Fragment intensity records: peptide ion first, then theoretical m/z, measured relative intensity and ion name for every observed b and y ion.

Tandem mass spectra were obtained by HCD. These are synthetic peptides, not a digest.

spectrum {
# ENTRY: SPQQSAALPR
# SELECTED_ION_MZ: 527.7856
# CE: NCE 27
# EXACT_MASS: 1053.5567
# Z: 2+
MZ: 484.270 RelativeIntensity: 999 label: y9^2
MZ: 614.362 RelativeIntensity: 859 label: y6
MZ: 742.421 RelativeIntensity: 669 label: y7
MZ: 272.172 RelativeIntensity: 490 label: y2
MZ: 527.330 RelativeIntensity: 420 label: y5
MZ: 870.479 RelativeIntensity: 350 label: y8
MZ: 456.293 RelativeIntensity: 310 label: y4
MZ: 185.092 RelativeIntensity: 280 label: b2
MZ: 441.209 RelativeIntensity: 260 label: b4
MZ: 385.256 RelativeIntensity: 240 label: y3
MZ: 435.743 RelativeIntensity: 240 label: y8^2
MZ: 313.151 RelativeIntensity: 110 label: b3
MZ: 783.400 RelativeIntensity: 80 label: b8
MZ: 670.315 RelativeIntensity: 60 label: b7
MZ: 175.119 RelativeIntensity: 40 label: y1
MZ: 599.278 RelativeIntensity: 40 label: b6
MZ: 307.685 RelativeIntensity: 20 label: y6^2
}

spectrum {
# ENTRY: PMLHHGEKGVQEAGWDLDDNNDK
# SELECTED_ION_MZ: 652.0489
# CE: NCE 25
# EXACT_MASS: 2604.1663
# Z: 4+
MZ: 886.912 RelativeIntensity: 999 label: b16^2
MZ: 720.279 RelativeIntensity: 929 label: y6
MZ: 736.359 RelativeIntensity: 689 label: b14^2
MZ: 591.611 RelativeIntensity: 549 label: b16^3
MZ: 948.391 RelativeIntensity: 460 label: y8
MZ: 833.364 RelativeIntensity: 380 label: y7
MZ: 605.253 RelativeIntensity: 280 label: y5
MZ: 707.848 RelativeIntensity: 240 label: b13^2
MZ: 829.399 RelativeIntensity: 230 label: b15^2
MZ: 553.268 RelativeIntensity: 220 label: b15^3
MZ: 472.235 RelativeIntensity: 130 label: b13^3
MZ: 417.185 RelativeIntensity: 120 label: y7^2
MZ: 1191.491 RelativeIntensity: 110 label: y10
MZ: 567.739 RelativeIntensity: 100 label: y9^2
MZ: 672.330 RelativeIntensity: 100 label: b12^2
MZ: 490.226 RelativeIntensity: 60 label: y4
MZ: 943.454 RelativeIntensity: 50 label: b17^2
MZ: 360.643 RelativeIntensity: 40 label: y6^2
MZ: 491.242 RelativeIntensity: 40 label: b14^3
MZ: 667.648 RelativeIntensity: 40 label: b18^3
MZ: 229.101 RelativeIntensity: 30 label: b2
MZ: 308.655 RelativeIntensity: 30 label: b5^2
MZ: 376.183 RelativeIntensity: 30 label: y3
MZ: 448.556 RelativeIntensity: 30 label: b12^3
MZ: 474.699 RelativeIntensity: 30 label: y8^2
MZ: 479.243 RelativeIntensity: 30 label: b4
MZ: 607.809 RelativeIntensity: 30 label: b11^2
MZ: 629.305 RelativeIntensity: 30 label: b17^3
MZ: 705.990 RelativeIntensity: 30 label: b19^3
MZ: 1134.470 RelativeIntensity: 30 label: y9
MZ: 262.140 RelativeIntensity: 20 label: y2
MZ: 342.185 RelativeIntensity: 20 label: b3
}

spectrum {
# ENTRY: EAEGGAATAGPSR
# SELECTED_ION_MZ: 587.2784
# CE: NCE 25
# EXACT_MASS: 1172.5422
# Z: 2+
MZ: 659.347 RelativeIntensity: 999 label: y7
MZ: 588.310 RelativeIntensity: 909 label: y6
MZ: 416.225 RelativeIntensity: 769 label: y4
MZ: 844.427 RelativeIntensity: 679 label: y10
MZ: 487.262 RelativeIntensity: 669 label: y5
MZ: 787.406 RelativeIntensity: 330 label: y9
MZ: 730.384 RelativeIntensity: 320 label: y8
MZ: 973.470 RelativeIntensity: 270 label: y11
MZ: 201.087 RelativeIntensity: 260 label: b2
MZ: 359.204 RelativeIntensity: 200 label: y3
MZ: 330.130 RelativeIntensity: 170 label: b3
MZ: 515.210 RelativeIntensity: 150 label: b6
MZ: 586.247 RelativeIntensity: 120 label: b7
MZ: 522.757 RelativeIntensity: 70 label: y12^2
MZ: 422.717 RelativeIntensity: 60 label: y10^2
MZ: 758.332 RelativeIntensity: 60 label: b9
MZ: 444.173 RelativeIntensity: 50 label: b5
MZ: 687.294 RelativeIntensity: 50 label: b8
MZ: 387.151 RelativeIntensity: 40 label: b4
MZ: 175.119 RelativeIntensity: 30 label: y1
MZ: 815.353 RelativeIntensity: 20 label: b10
MZ: 262.151 RelativeIntensity: 10 label: y2
MZ: 330.177 RelativeIntensity: 10 label: y7^2
MZ: 394.206 RelativeIntensity: 10 label: y9^2
}

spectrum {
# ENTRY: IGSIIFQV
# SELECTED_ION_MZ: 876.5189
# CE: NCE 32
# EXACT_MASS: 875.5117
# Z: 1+
MZ: 371.229 RelativeIntensity: 999 label: b4
MZ: 258.145 RelativeIntensity: 500 label: b3
MZ: 246.145 RelativeIntensity: 240 label: y2
MZ: 484.313 RelativeIntensity: 230 label: b5
MZ: 393.213 RelativeIntensity: 150 label: y3
MZ: 171.113 RelativeIntensity: 70 label: b2
MZ: 631.381 RelativeIntensity: 70 label: b6
MZ: 506.297 RelativeIntensity: 40 label: y4
MZ: 759.440 RelativeIntensity: 40 label: b7
MZ: 118.086 RelativeIntensity: 20 label: y1
}

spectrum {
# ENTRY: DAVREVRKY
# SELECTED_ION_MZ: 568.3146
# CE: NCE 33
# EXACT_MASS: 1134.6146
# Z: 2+
MZ: 510.801 RelativeIntensity: 999 label: y8^2
MZ: 477.778 RelativeIntensity: 692 label: b8^2
MZ: 413.730 RelativeIntensity: 154 label: b7^2
MZ: 565.346 RelativeIntensity: 154 label: y4
MZ: 571.283 RelativeIntensity: 154 label: b5
MZ: 694.388 RelativeIntensity: 154 label: y5
}